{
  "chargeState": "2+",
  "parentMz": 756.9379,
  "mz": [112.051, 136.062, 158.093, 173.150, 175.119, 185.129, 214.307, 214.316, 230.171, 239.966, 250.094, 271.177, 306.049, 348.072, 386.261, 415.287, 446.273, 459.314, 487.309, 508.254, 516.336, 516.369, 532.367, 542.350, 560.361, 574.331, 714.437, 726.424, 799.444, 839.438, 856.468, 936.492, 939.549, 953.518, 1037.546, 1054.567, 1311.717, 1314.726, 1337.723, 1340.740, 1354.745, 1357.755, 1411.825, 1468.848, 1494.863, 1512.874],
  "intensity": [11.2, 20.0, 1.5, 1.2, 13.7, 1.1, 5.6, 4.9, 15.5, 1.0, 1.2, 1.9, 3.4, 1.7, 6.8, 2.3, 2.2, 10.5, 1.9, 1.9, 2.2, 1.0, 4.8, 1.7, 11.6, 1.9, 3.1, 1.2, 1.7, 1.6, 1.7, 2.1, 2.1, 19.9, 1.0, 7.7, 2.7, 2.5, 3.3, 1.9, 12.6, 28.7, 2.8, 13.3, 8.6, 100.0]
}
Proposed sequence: TK[TMT6plex]TPGPGAQSALR 0.99
Monoisotopic mass: 1511.8623 Da
Explained intensity: 60%
Backbone bonds with an ion: 8 of 12
Species: Homo sapiens
Assigned peaks:
158.093  y1-NH3
175.119  y1
230.171  whole tag
271.177  y2-NH3
446.273  y4
459.314  b2
508.254  internal PGPGAQ
532.367  a3
542.350  b3-H2O
560.361  b3
574.331  y5
714.437  b5
799.444  y8
839.438  y9-NH3
856.468  y9
936.492  y10-NH3
939.549  b8
953.518  y10
1037.546  y11-NH3
1054.567  y11
1411.825  y12
1512.874  precursor

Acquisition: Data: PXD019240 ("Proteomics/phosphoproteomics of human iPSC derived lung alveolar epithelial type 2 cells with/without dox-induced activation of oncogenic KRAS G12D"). Source organism: Homo sapiens. The sample: strain: iPSC line with NKX2-1 GFP and SFTPC tdTomato reporters; material: iPSC-derived alveolar epithelial type 2 cells; genotype: doxycycline-inducible KRAS G12D in AAVS1; extract: whole proteome; tmt mix: doxycycline vs vehicle. The protein sample was treated with trypsin for digestion. The data come from Q Exactive HF-X. Fragment peaks have been charge-reduced to 1+ wherever their charge could be determined.